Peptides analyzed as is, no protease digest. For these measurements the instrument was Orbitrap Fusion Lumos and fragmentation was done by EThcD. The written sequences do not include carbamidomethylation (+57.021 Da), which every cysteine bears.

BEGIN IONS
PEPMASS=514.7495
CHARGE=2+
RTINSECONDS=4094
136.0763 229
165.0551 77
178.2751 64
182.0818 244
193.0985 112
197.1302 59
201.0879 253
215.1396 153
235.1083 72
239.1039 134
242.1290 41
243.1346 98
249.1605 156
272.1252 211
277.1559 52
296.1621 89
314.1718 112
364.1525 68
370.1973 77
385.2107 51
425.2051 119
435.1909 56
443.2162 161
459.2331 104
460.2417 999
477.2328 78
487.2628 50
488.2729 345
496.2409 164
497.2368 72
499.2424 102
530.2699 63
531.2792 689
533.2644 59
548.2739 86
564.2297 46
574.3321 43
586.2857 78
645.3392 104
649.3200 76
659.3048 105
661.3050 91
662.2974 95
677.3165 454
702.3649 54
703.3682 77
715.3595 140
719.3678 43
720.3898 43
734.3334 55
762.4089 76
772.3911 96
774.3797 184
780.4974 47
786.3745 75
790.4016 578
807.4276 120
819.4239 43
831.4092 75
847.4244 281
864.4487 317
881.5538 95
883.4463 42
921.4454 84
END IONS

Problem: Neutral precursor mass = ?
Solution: (m/z − 1.00728) × 2 = 1027.484 Da.

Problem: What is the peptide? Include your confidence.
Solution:
1) EIAEAYLGY (99%)

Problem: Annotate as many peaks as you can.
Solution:
- y1, 182.0818
- y2, 239.1039
- y5, 586.2857
- y7, 786.3745
- b2, 243.1346
- b3, 314.1718
- b4, 443.2162
- b6, 677.3165
- b7, 790.4016
- b8, 847.4244
- c4, 460.2417
- c5, 531.2792
- c7, 807.4276
- c8, 864.4487
- b3-H2O, 296.1621
- b4-H2O, 425.2051
- b5-H2O, 496.2409
- b6-H2O, 659.3048
- b7-H2O, 772.3911
- c4-H, 459.2331
- c5-H, 530.2699
- a2, 215.1396
- a6, 649.3200
- a7, 762.4089
- a8, 819.4239
- int(AE), 201.0879
- int(AY), 235.1083
- int(YL-CO), 249.1605
- int(AEA), 272.1252
- int(YL), 277.1559
- int(EAY), 364.1525
- int(IAEA), 385.2107
- int(AEAY), 435.1909
- int(EAYL), 477.2328
- immonium Y, 136.0763

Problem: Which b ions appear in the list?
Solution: b2, b3, b4, b6, b7 and b8.